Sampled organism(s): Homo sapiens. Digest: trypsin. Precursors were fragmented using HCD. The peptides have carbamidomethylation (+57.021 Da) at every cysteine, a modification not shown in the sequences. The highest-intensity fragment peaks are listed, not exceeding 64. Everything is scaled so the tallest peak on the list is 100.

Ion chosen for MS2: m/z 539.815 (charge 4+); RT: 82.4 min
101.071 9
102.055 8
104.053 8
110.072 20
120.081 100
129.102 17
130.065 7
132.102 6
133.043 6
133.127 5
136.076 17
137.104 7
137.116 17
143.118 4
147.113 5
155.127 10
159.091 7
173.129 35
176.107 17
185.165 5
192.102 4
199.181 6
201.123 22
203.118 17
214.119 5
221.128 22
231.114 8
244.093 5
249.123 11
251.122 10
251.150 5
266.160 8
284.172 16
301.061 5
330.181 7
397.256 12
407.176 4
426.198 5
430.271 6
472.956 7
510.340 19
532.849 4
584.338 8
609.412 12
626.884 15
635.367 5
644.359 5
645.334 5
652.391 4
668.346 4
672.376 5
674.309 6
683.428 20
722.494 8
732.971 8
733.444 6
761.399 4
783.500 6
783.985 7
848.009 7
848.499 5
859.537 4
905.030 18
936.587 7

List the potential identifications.
FTVNETVLSTKDVLVLLHK
Certainty: secure
Other possibilities: none

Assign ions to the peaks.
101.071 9 ?
102.055 8 E immonium
104.053 8 ?
110.072 20 H immonium
120.081 100 F immonium
129.102 17 y1-H2O
130.065 7 ?
132.102 6 ?
133.043 6 ?
133.127 5 ?
136.076 17 ?
137.104 7 ?
137.116 17 ?
143.118 4 ?
147.113 5 y1
155.127 10 ?
159.091 7 ?
173.129 35 int. TV-CO
176.107 17 ?
185.165 5 ?
192.102 4 ?
199.181 6 ?
201.123 22 int. TV
203.118 17 ?
214.119 5 int. VN
221.128 22 a2
231.114 8 b2-H2O
244.093 5 int. NE
249.123 11 b2
251.122 10 ?
251.150 5 int. LH
266.160 8 y2-H2O
284.172 16 y2
301.061 5 ?
330.181 7 b3-H2O
397.256 12 y3
407.176 4 ?
426.198 5 ?
430.271 6 ?
472.956 7 ?
510.340 19 y4
532.849 4 y9(2+)
584.338 8 ?
609.412 12 y5
626.884 15 y11(2+)
635.367 5 ?
644.359 5 ?
645.334 5 ?
652.391 4 ?
668.346 4 b12(2+)
672.376 5 ?
674.309 6 b6-H2O
683.428 20 y12(2+)
722.494 8 y6
732.971 8 y13(2+)
733.444 6 ?
761.399 4 ?
783.500 6 ?
783.985 7 ?
848.009 7 y15(2+)
848.499 5 ?
859.537 4 ?
905.030 18 y16(2+)
936.587 7 y8

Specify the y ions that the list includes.
y1, y2, y3, y4, y5, y6, y8, y9, y11, y12, y13, y15 and y16.

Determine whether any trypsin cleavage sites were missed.
After K11; 1 in total.